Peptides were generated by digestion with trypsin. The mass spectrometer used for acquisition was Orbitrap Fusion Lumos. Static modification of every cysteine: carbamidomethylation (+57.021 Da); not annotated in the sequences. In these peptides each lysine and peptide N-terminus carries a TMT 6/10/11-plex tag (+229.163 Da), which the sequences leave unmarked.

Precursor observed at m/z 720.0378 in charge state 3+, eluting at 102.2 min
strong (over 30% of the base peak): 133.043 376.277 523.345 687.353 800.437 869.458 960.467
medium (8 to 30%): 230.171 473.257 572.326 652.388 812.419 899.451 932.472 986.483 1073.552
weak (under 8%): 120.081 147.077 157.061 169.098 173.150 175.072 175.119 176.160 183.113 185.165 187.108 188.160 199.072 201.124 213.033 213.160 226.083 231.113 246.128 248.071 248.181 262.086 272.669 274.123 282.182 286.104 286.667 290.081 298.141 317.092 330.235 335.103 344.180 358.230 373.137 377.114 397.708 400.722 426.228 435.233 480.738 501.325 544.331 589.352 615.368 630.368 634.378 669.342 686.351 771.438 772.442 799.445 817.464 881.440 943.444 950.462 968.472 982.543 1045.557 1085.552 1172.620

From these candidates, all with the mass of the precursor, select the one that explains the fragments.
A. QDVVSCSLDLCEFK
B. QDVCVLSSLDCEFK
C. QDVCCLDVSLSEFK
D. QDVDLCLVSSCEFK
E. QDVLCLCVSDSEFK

The answer is D. The b and y ions that match come to 7 for A, 7 for B, 6 for C, 15 for D and 6 for E.

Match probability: 99%
Marked peaks: {"120.081": "Imm-F", "133.043": "Imm-C(cam)", "147.077": "SS-CO internal", "157.061": "SS-H2O internal", "169.098": "VS-H2O internal", "175.072": "SS internal", "185.165": "LV-CO internal", "187.108": "VS internal", "213.160": "LV internal", "230.171": "tag ion", "246.128": "LC-CO internal", "248.071": "SC internal", "262.086": "CE-CO internal", "274.123": "LC internal", "290.081": "CE internal", "317.092": "SSC-H2O internal", "330.235": "a(1)", "335.103": "SSC internal", "358.230": "b(1)", "376.277": "y(1)", "377.114": "SCE internal", "397.708": "y(4)-H2O^2", "473.257": "b(2)", "523.345": "y(2)", "544.331": "a(3)", "572.326": "b(3)", "634.378": "y(3)-H2O", "652.388": "y(3)", "669.342": "b(4)-H2O", "687.353": "b(4)", "772.442": "a(5)", "800.437": "b(5)", "812.419": "y(4)", "881.440": "y(5)-H2O", "899.451": "y(5)", "932.472": "a(6)", "943.444": "b(6)-NH3", "960.467": "b(6)", "968.472": "y(6)-H2O", "986.483": "y(6)", "1045.557": "a(7)", "1073.552": "b(7)", "1085.552": "y(7)", "1172.620": "b(8)"}